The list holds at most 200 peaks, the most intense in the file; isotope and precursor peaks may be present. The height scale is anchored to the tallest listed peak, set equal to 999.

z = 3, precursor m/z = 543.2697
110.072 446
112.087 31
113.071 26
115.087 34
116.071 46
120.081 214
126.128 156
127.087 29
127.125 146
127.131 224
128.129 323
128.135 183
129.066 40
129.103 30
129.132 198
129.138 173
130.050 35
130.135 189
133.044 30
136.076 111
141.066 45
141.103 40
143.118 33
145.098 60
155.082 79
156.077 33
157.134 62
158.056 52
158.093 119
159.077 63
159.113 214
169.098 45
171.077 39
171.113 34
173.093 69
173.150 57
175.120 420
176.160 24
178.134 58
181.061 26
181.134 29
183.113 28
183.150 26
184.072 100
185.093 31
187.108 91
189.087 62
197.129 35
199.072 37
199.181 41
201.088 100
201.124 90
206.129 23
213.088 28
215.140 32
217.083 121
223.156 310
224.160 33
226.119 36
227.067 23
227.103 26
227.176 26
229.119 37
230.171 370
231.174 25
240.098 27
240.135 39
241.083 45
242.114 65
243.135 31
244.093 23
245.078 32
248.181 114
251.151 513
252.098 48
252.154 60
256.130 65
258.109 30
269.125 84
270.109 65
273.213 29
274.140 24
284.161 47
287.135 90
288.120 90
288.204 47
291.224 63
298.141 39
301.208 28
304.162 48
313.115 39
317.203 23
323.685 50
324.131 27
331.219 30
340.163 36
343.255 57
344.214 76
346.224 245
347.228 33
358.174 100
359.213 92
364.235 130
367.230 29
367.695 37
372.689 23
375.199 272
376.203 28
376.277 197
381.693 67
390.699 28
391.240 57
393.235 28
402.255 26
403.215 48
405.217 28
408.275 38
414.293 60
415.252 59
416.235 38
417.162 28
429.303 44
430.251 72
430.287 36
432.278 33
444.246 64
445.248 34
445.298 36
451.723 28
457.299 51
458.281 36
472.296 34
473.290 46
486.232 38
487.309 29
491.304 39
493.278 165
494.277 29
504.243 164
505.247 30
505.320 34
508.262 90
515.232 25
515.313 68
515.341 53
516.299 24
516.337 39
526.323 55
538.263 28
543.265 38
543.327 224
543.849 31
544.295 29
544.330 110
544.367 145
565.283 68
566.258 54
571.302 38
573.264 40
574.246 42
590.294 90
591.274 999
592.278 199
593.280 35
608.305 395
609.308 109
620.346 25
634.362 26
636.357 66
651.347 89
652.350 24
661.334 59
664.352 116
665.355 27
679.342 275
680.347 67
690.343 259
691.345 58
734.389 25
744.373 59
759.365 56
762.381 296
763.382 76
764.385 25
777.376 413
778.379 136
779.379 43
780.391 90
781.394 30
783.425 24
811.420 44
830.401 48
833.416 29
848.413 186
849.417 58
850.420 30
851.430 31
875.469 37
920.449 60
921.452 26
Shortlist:
- HLLEN[Deamidated]ATASVSEAER: 0.99
Modified residues: deamidation on N5 | Elemental formula: C67H110N20O27 | Theoretical neutral mass: 1626.7849 Da | Precursor mass error: +1.4 ppm | Matched intensity: 55% | Protein's organism: Mus musculus | Precursor neutral mass: 1626.787 Da
Ions assigned: y1 +R (175.120), y2 +E (304.162), y3 +A (375.199), y4 +E (504.243), y5 +S (591.274), y6 +V (690.343), y7 +S (777.376), y8 +A (848.413), b2 +HL (251.151), b3 +L (364.235), b4 +E (493.278), b5 +N[Deamidated] (608.305), b6 +A (679.342), b7 +T (780.391), b7 2+ (390.699), b8 +A (851.430), y1-NH3 (158.093), y2-NH3 (287.135), y3-NH3 (358.174), y4-H2O (486.232), y5-H2O (573.264), y5-NH3 (574.246), y7-H2O (759.365), y8-H2O (830.401), b3-H2O (346.224), b5-H2O (590.294), b6-H2O (661.334), b7-H2O (762.381), b7-H2O 2+ (381.693), b8-H2O (833.416), b9-H2O (920.449), a2 (223.156), a6 (651.347), parent 3+ (543.265), int. AS-H2O (141.066), int. AT-CO (145.098), int. AT-H2O (155.082), int. AS (159.077), int. SV-CO (159.113), int. SV-H2O (169.098), int. AT (173.093), int. SV (187.108), int. SE-CO (189.087), int. SE-H2O (199.072), int. LL-CO (199.181), int. EA (201.088), int. LE-CO (215.140), int. SE (217.083), int. EN[Deamidated]-H2O (227.067), int. LL (227.176), int. LE (243.135), int. EN[Deamidated] (245.078), int. SVS-H2O (256.130), int. N[Deamidated]AT-H2O (270.109), int. SVS (274.140), int. N[Deamidated]AT (288.120), int. EN[Deamidated]AT (417.162), immonium H (110.072), immonium R-NH3 (112.087), a2 isotope (224.160), b2 isotope (252.154), b3-H2O isotope (347.228), y3 isotope (376.203), b4 isotope (494.277), y4 isotope (505.247), y5 isotope (592.278), y5 2nd isotope (593.280), b5 isotope (609.308), a6 isotope (652.350), b6 isotope (680.347), y6 isotope (691.345), b7-H2O isotope (763.382), b7-H2O 2nd isotope (764.385), y7 isotope (778.379), y7 2nd isotope (779.379), b7 isotope (781.394), y8 isotope (849.417), y8 2nd isotope (850.420), b9-H2O isotope (921.452)

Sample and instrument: Derived from Mus musculus. Experimental condition: strain: C57BL/6J; material: pancreatic islets.